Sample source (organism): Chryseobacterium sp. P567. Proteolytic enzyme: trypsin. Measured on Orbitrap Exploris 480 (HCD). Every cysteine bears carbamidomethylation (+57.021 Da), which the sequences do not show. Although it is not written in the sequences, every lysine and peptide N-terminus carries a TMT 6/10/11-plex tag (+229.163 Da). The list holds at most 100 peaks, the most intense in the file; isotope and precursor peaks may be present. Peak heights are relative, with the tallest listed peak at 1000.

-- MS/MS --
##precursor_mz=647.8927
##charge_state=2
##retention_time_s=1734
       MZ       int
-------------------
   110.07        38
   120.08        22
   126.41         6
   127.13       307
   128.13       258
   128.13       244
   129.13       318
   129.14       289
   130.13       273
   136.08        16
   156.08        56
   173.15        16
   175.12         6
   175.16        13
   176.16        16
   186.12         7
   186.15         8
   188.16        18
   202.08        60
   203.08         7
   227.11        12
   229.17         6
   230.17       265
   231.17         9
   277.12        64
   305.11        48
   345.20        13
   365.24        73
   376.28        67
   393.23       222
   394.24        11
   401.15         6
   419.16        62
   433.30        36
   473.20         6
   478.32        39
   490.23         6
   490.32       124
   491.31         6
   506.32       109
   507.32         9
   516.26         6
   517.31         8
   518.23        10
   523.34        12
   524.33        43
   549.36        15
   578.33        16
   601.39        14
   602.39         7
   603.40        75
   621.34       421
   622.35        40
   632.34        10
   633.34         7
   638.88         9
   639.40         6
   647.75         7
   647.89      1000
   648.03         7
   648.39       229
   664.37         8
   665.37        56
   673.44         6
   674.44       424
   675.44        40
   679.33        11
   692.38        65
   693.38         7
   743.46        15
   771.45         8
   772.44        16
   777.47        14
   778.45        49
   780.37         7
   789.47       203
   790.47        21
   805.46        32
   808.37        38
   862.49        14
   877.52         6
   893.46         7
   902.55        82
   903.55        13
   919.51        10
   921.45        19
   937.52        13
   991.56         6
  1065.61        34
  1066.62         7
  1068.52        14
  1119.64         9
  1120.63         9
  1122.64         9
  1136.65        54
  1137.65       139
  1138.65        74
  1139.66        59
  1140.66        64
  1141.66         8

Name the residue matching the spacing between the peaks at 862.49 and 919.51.
Gap: 57.02 | Match: glycine (G) | Residue mass: 57.02

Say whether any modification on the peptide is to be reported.
Yes. Mods: deamidation on N3.

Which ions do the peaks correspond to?
376.28  y1
433.30  y2
490.32  y3
603.40  y4
674.44  y5
789.47  y6
902.55  y7
393.23  b1
506.32  b2
621.34  b3
692.38  b4
805.46  b5
862.49  b6
919.51  b7
772.44  y6-NH3
365.24  a1
478.32  a2
777.47  a5
638.88  prec-H2O²⁺
647.89  prec²⁺
136.08  imm. Y
230.17  whole tag
127.13  reporter ion
128.13  reporter ion
128.13  reporter ion
129.13  reporter ion
129.14  reporter ion
130.13  reporter ion
231.17  whole tag 13C
394.24  b1 13C
507.32  b2 13C
622.35  b3 13C
648.39  prec²⁺ 13C
675.44  y5 13C
693.38  b4 13C
790.47  y6 13C
903.55  y7 13C

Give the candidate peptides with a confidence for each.
YIN[Deamidated]AIGGK
How sure: high, 99%

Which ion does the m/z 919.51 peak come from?
The signal at m/z 919.51 is annotated b7: the first 7 residues (YINAIGG), charge 1+.

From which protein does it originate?
Insulinase family protein (EU348_15440, A0A411DQ42, Chryseobacterium indologenes), residues 488 to 495; number of other genes with the same peptide: 3.

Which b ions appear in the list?
b1, b2, b3, b4, b5, b6 and b7.